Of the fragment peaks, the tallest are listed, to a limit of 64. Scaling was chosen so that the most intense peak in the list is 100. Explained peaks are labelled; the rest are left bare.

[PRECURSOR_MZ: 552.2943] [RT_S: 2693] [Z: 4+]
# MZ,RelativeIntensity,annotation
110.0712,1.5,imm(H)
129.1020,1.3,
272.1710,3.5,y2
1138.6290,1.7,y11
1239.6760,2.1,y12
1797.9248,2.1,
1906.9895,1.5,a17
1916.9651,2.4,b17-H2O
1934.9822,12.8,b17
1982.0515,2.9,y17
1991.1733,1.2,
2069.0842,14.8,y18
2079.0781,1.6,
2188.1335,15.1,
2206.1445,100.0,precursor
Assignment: HSLRYFYTAVSRPGLGEPR - strong, 90%
Mods: none
Precursor error: +1.7 ppm
Share of listed intensity explained: 87%
Cleavages seen: 5 of 18
Order not fixed by the main ion series: L3-Y7, A9-E17, P18-R19

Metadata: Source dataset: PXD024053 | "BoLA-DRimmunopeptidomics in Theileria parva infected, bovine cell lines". Biological source: Bos taurus. Peptides analyzed as is, no protease digest.